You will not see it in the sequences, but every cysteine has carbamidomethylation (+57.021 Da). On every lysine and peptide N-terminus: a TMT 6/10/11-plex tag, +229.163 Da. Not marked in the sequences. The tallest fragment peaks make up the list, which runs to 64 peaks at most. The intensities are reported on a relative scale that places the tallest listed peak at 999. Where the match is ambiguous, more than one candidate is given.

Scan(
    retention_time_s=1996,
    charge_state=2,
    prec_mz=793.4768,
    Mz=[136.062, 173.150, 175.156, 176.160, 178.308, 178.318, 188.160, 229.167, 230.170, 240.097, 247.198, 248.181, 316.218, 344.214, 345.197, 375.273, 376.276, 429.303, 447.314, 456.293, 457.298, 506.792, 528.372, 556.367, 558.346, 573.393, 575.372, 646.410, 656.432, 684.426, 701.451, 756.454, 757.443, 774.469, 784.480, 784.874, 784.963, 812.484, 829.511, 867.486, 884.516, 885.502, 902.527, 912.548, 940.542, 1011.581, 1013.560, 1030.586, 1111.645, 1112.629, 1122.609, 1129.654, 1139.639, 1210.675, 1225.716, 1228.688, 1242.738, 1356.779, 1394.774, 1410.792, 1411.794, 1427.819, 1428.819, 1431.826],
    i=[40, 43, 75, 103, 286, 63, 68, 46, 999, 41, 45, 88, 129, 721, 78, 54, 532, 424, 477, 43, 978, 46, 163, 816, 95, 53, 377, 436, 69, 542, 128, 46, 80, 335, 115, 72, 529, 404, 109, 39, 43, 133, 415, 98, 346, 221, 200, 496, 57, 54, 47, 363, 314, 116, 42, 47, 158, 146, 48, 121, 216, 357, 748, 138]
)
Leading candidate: NLVQQQAQAK [99%]
Modifications: only the fixed ones; Calculated mass: 1584.9353 Da; Mass error: +2.3 ppm; Matched intensity: 76%; Bonds covered: 9 of 9; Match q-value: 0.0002; Neutral mass: 1584.939 Da; Order not fixed by the main ion series: none
Fragment matches: 230.170 [tag ion]; 457.298 [b2]; 556.367 [b3]; 344.214 [b1]; 684.426 [b4]; 376.276 [y1]; 784.963 [precursor-NH3^2]; 1030.586 [y7]; 447.314 [y2]; 646.410 [y4]; 429.303 [a2]; 902.527 [y6]; 812.484 [b5]; 575.372 [y3]; 1129.654 [y8]; 940.542 [b6]; 774.469 [y5]; 1139.639 [b8]; 1011.581 [b7]; 1013.560 [y7-NH3]; 528.372 [a3]; 1242.738 [y9]; 885.502 [y6-NH3]; 316.218 [a1]; 1210.675 [b9]; 912.548 [a6]; 558.346 [y3-NH3]; 757.443 [y5-NH3]; 656.432 [a4]; 1111.645 [a8]; 1112.629 [y8-NH3]; 1122.609 [b8-NH3]; 1225.716 [y9-NH3]

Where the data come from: Species of origin: Arabidopsis thaliana. Sample conditions: strain: Col-4; material: seedlings; genotype: wild type; medium: half-strength Murashige and Skoog, 1% sucrose, agar; fraction: 5. Digestion: trypsin. Spectra from Orbitrap Fusion Lumos, fragmentation method HCD.